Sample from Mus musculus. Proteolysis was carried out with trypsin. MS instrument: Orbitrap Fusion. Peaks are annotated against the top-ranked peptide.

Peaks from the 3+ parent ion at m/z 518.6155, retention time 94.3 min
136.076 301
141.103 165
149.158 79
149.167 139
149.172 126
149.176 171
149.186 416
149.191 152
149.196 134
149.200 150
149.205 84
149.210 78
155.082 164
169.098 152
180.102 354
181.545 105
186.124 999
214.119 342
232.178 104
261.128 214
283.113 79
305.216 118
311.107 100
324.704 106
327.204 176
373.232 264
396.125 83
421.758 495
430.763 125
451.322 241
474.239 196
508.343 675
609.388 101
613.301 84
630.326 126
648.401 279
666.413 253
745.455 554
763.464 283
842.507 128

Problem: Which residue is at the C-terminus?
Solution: Lysine (K).

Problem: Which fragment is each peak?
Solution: [(451.322, "y(1) +K(tmtpro)"), (508.343, "y(2) +G"), (609.388, "y(3) +T"), (666.413, "y(4) +G"), (763.464, "y(5) +P"), (430.763, "y(6)(2+) +P"), (214.119, "b(2) +NV"), (327.204, "b(3) +L"), (474.239, "b(4) +M(ox)"), (648.401, "y(4)-H2O"), (324.704, "y(4)-H2O(2+)"), (745.455, "y(5)-H2O"), (373.232, "y(5)-H2O(2+)"), (842.507, "y(6)-H2O"), (421.758, "y(6)-H2O(2+)"), (630.326, "b(6)-CH4SO"), (186.124, "a(2)"), (155.082, "int(GP)"), (261.128, "int(LM(ox))"), (283.113, "int(M(ox)Y-CO)"), (311.107, "int(M(ox)Y)"), (136.076, "immonium Y"), (305.216, "intact tag")]

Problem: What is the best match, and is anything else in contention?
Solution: NVLM(ox)YGPPGTGK(tmtpro) (confidence 0.99)